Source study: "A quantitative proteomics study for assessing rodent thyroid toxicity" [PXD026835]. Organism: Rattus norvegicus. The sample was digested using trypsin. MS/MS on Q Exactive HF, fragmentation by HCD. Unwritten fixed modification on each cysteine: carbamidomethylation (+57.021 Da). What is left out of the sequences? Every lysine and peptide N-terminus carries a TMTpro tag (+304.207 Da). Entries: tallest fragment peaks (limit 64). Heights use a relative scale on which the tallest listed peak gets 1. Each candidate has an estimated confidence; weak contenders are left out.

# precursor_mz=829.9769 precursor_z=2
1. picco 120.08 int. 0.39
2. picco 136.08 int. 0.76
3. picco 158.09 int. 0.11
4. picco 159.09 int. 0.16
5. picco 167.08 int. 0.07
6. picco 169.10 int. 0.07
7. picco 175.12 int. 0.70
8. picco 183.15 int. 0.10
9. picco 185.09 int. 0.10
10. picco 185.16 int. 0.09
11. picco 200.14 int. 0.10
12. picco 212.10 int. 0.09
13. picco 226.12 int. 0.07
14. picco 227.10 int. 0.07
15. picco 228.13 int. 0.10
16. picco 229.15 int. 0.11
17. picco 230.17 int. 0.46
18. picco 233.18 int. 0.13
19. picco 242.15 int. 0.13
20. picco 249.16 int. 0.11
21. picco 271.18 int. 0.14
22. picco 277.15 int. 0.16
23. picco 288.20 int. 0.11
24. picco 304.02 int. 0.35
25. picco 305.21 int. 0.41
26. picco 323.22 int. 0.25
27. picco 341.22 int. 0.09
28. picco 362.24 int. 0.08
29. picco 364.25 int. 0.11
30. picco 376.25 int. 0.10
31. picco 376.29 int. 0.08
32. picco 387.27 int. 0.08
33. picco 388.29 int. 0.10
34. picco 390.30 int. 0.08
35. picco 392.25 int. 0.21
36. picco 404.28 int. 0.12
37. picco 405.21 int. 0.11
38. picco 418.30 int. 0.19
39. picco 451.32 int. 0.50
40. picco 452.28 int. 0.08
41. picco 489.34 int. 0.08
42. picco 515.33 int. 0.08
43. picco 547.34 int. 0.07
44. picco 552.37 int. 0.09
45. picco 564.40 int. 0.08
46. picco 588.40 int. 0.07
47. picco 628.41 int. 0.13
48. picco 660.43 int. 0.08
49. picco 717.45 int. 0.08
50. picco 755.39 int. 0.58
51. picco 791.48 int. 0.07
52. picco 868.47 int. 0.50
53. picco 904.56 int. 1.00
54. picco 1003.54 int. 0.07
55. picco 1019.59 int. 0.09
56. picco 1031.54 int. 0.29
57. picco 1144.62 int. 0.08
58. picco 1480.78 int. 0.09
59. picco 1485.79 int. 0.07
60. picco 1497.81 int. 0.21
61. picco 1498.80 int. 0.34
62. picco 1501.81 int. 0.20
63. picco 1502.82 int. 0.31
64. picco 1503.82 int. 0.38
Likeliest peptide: SFTDLYIQVIR, 99%
Elemental formula: C71[13C]7H124N16[15N]2O21; Explained intensity: 55%; Cleavages seen: 9 of 10; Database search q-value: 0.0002; Protein match: Atypical kinase COQ8A, mitochondrial (Coq8a, Q5BJQ0); Position in protein: 518-528; Precursor neutral mass: 1657.939 Da
Peak labels: 175.12 -> y1+ | 288.20 -> y2+ | 387.27 -> y3+ | 515.33 -> y4+ | 628.41 -> y5+ | 791.48 -> y6+ | 904.56 -> y7+ | 1019.59 -> y8+ | 392.25 -> b1+ | 755.39 -> b4+ | 868.47 -> b5+ | 1031.54 -> b6+ | 1144.62 -> b7+ | 158.09 -> y1-NH3+ | 271.18 -> y2-NH3+ | 364.25 -> a1+ | 1003.54 -> a6+ | 200.14 -> int(QV-CO) | 228.13 -> int(QV) | 242.15 -> int(IQ) | 249.16 -> int(LY-CO) | 277.15 -> int(LY) | 341.22 -> int(IQV) | 405.21 -> int(YIQ) | 120.08 -> imm F | 136.08 -> imm Y | 305.21 -> whole tag